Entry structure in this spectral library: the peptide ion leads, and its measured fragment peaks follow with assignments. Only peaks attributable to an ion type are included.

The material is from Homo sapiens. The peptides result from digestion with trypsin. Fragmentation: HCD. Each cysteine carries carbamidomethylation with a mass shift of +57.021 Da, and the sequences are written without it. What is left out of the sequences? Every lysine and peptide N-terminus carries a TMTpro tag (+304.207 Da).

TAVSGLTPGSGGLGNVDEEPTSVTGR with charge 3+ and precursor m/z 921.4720
155.08 13 PG internal
158.09 6 y1-NH3
172.07 6 GN internal
175.12 16 y1
199.11 8 TP internal
215.14 6 LT internal
232.14 7 y2
242.11 13 PGS internal
305.22 10 cleaved tag
333.19 24 y3
356.16 10 PGSGG internal
406.26 16 b1
432.26 7 y4
469.24 10 PGSGGL internal
477.30 34 b2
519.29 10 y5
548.37 10 a3
576.37 42 b3
620.34 8 y6
663.40 26 b4
700.37 7 y7-NH3
702.41 12 b5-H2O
717.39 95 y7
720.42 79 b5
805.51 22 a6
833.51 74 b6
846.43 25 y8
906.43 7 y19-NH3 2+
906.56 9 a7
914.93 22 y19 2+
916.54 19 b7-H2O
934.55 100 b7
957.46 10 y9-H2O
975.47 43 y9
1090.50 61 y10
1189.57 26 y11
1289.70 6 b12
1303.61 14 y12
1360.63 43 y13
1473.72 6 y14
1587.75 7 y16
1828.87 17 y19
Confidence in the match: 0.99

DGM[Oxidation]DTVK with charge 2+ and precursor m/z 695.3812
305.21 10 cleaved tag
392.25 8 a1
420.24 21 b1
451.32 33 y1
477.26 3 b2
550.39 13 y2
560.30 3 b3-CH4SO
624.30 2 b3
634.41 3 y3-NH3
651.44 21 y3
663.38 100 precursor-CH4SO 2+
675.33 20 b4-CH4SO
686.37 3 precursor-H2O 2+
739.32 7 b4
766.46 8 y4
776.37 11 b5-CH4SO
840.37 5 b5
849.50 2 y5-CH4SO
875.44 13 b6-CH4SO
906.52 15 y6-CH4SO
939.44 4 b6
970.52 4 y6
Confidence in the match: 0.99